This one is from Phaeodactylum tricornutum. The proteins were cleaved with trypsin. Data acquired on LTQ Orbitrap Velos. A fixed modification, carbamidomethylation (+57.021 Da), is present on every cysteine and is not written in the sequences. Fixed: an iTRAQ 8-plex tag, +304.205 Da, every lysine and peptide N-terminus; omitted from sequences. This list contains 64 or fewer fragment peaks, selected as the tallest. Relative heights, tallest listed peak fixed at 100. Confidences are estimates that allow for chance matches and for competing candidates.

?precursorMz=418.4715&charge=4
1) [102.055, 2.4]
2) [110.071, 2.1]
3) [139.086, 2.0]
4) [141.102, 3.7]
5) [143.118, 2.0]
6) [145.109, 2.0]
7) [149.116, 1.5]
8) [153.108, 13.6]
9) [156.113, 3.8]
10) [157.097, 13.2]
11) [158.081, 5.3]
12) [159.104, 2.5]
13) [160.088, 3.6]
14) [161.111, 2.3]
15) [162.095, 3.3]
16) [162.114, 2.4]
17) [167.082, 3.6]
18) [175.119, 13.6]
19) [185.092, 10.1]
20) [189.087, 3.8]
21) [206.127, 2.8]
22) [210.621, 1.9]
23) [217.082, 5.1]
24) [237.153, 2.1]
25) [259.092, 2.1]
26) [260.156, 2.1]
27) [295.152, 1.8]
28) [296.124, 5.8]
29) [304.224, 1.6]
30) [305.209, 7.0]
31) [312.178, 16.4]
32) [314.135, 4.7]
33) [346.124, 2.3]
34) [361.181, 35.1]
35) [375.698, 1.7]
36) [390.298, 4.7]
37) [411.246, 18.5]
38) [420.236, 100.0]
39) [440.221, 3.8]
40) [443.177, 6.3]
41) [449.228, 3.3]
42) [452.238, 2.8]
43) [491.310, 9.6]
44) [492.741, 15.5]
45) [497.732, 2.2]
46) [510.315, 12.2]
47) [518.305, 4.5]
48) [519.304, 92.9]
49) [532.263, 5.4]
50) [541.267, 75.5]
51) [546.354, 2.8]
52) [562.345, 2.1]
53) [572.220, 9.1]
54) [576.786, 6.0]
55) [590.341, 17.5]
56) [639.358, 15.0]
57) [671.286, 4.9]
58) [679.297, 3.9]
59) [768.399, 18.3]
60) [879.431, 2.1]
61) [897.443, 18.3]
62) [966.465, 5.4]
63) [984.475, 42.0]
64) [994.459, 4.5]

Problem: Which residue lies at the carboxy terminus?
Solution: Arginine [R].

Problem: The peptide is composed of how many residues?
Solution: Peptide length = 12 residues.

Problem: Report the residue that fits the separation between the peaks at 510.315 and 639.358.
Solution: The difference is 129.043, which corresponds to glutamate (E), residue mass 129.043.

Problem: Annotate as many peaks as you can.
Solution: 102.055 (Imm-E), 110.071 (Imm-H), 157.097 (internal PS-CO), 167.082 (internal PS-H2O), 175.119 (y1), 185.092 (internal PS), 189.087 (internal SE-CO), 206.127 (y3 2+), 217.082 (internal SE), 259.092 (internal EE), 295.152 (y2-NH3), 296.124 (internal PSE-H2O), 312.178 (y2), 314.135 (internal PSE), 346.124 (internal SEE), 361.181 (y9 3+), 375.698 (y6-H2O 2+), 411.246 (y3), 420.236 (b1), 440.221 (y7-H2O 2+), 443.177 (internal PSEE), 449.228 (y7 2+), 491.310 (a2), 492.741 (y8 2+), 510.315 (y4), 519.304 (b2), 532.263 (y9-H2O 2+), 541.267 (y9 2+), 562.345 (a3), 572.220 (internal PSEEE), 576.786 (y10 2+), 590.341 (b3), 639.358 (y5), 671.286 (internal PSEEEV), 768.399 (y6), 879.431 (y7-H2O), 897.443 (y7), 966.465 (y8-H2O), 984.475 (y8)

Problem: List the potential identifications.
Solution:
#1 DVAPSEEEVVHR - 0.99

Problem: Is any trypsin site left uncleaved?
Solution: No site was missed.

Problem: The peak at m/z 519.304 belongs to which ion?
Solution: m/z 519.304 is identified as b2, representing the first 2 residues (DV), charge 1+.

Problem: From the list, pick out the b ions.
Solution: b1, b2 and b3.

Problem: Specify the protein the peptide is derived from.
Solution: Small ribosomal subunit protein uS10 domain-containing protein (PTTT1_LOCUS33164, A0A8J9X5R5), residues 10 to 21.